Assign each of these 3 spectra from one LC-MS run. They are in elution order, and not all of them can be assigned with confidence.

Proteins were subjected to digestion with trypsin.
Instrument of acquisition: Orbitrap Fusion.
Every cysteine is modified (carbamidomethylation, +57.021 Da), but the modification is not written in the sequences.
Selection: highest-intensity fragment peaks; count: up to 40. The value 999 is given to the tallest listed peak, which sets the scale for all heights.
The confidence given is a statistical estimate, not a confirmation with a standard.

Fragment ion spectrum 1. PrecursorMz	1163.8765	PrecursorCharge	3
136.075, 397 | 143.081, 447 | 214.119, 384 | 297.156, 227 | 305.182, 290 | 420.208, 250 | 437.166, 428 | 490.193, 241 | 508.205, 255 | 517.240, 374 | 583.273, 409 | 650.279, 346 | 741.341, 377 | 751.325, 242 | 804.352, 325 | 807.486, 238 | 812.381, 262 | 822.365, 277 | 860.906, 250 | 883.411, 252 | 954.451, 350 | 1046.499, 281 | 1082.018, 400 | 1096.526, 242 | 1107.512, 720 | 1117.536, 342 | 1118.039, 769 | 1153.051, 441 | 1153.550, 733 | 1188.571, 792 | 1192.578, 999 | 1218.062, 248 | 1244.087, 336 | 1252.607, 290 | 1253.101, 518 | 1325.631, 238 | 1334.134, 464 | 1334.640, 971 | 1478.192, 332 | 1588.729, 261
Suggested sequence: AAATGYDTAYQAAAATQAAHAHAHAAAAAASAYDASK isolated at M+1
Posterior probability: 95%
Other candidates: none
Elemental formula: C149H222N46O52
Calculated monoisotopic mass: 3487.6141 Da
Share of listed intensity explained: 79%
Measured neutral mass: 3488.608 Da (M+1 peak)
What each peak is: {"imm(Y)": 136.08, "b2+": 143.08, "b3+": 214.12, "b4-H2O+": 297.16, "y3+": 305.18, "y4+": 420.21, "int. TGYD": 437.17, "b6-H2O+": 517.24, "y5+": 583.27, "b7+": 650.28, "y7+": 741.34, "b8+": 751.33, "b9-H2O+": 804.35, "y8+": 812.38, "b9+": 822.37, "y18++": 860.91, "y9+": 883.41, "y10+": 954.45, "y22++": 1046.50, "y23++": 1082.02, "y12+": 1096.53, "y24++": 1117.54, "y24++ isotope": 1118.04, "y25++": 1153.05, "y25++ isotope": 1153.55, "y26++": 1188.57, "y27-NH3++": 1244.09, "y27++": 1252.61, "y27++ isotope": 1253.10, "y28-NH3++": 1325.63, "y28++": 1334.13, "y28++ isotope": 1334.64}

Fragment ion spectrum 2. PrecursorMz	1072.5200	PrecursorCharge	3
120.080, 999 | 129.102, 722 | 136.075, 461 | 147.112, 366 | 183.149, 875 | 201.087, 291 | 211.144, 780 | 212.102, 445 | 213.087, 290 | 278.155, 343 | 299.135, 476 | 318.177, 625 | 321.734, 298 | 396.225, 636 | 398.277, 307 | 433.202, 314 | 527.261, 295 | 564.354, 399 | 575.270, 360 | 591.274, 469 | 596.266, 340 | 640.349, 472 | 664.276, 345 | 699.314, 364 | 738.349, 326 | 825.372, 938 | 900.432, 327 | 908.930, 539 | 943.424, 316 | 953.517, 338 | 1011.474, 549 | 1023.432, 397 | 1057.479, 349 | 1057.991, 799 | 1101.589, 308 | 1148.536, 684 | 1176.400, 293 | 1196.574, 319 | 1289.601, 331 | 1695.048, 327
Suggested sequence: LPLGQMLAEFPNSPNGGGWVHSVSFSADGNK isolated at M+2
Posterior probability: 80%
Other candidates: LPLGQMLAEFPNSPN[Deamidated]GGGWVHSVSFSADGNK isolated at M+1 (prob. 10%)
Measured neutral mass: 3214.538 Da (M+2 peak)
What each peak is for the first candidate: {"imm(F)": 120.08, "y1-H2O+": 129.10, "y1+": 147.11, "a2+": 183.15, "int. AE": 201.09, "b2+": 211.14, "int. PN": 212.10, "int. PNS": 299.14, "y3+": 318.18, "int. PLGQ": 396.23, "y4+": 433.20, "int. PLGQM": 527.26, "y6+": 591.27, "b6+": 640.35, "y7+": 738.35, "y8+": 825.37, "y19-NH3++": 943.42, "b9+": 953.52, "y10+": 1011.47, "y21++": 1057.48, "y11+": 1148.54}

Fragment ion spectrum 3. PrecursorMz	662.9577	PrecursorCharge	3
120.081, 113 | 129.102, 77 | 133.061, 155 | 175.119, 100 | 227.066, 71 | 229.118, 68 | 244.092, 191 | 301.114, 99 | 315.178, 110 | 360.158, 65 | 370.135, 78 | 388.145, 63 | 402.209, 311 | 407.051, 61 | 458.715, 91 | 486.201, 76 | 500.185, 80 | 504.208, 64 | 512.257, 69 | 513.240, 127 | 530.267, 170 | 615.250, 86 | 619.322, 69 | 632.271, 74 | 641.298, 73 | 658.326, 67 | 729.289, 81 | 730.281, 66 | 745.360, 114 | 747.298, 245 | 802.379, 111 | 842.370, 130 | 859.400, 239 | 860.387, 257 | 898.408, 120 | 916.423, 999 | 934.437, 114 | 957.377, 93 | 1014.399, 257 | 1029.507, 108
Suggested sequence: DQGSMLDLIGGGSQQSAS[Phospho]R
Posterior probability: 85%
Other candidates: DQGSMLDLIGGGSQQS[Phospho]ASR (prob. 10%)
Elemental formula: C75H128N25O34PS
Calculated monoisotopic mass: 1985.8514 Da
Mass error: -0.1 ppm
Share of listed intensity explained: 79%
Measured neutral mass: 1985.851 Da
What each peak is for the first candidate: {"y1+": 175.12, "b2-NH3+": 227.07, "int. LD": 229.12, "b2+": 244.09, "b3+": 301.11, "y3-H3PO4+": 315.18, "int. MLD": 360.16, "b4-H2O+": 370.14, "b4+": 388.15, "y4-H3PO4+": 402.21, "y10-H3PO4++": 458.72, "y4+": 500.19, "y5-H3PO4+": 530.27, "b6-NH3+": 615.25, "b6+": 632.27, "y6-H3PO4+": 658.33, "b7-H2O+": 729.29, "y7-H3PO4+": 745.36, "b7+": 747.30, "y8-H3PO4+": 802.38, "b8-H2O+": 842.37, "y9-H3PO4+": 859.40, "b8+": 860.39, "y10-H3PO4+": 916.42, "y9+": 957.38, "y10+": 1014.40, "y11-H3PO4+": 1029.51}